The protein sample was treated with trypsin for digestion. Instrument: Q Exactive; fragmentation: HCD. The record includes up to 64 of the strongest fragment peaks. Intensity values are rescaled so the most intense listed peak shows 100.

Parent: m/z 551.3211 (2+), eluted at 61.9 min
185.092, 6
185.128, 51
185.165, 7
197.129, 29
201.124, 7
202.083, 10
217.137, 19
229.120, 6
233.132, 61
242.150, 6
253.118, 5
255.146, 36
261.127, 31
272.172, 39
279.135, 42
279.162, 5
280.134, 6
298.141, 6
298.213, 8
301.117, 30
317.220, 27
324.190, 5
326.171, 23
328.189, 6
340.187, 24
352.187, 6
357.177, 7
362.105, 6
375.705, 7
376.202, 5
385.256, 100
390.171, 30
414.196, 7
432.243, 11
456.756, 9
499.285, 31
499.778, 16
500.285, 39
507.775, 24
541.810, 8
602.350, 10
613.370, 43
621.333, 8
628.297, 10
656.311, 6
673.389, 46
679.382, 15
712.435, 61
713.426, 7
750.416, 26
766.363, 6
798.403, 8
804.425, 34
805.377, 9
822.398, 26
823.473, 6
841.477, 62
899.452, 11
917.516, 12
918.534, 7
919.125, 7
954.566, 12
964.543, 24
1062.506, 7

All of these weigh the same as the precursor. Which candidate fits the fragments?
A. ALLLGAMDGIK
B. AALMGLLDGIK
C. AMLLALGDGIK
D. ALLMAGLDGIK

ALLMAGLDGIK, choice D. b and y ions matched in the spectrum: 6 for A, 2 for B, 6 for C and 9 for D.

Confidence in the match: 99%
Ion assignments: 185.13: b2; 298.21: b3; 317.22: y3; 328.19: y7-H2O(2+); 432.24: y4; 500.29: b5; 602.35: y6; 673.39: y7; 804.43: y8; 917.52: y9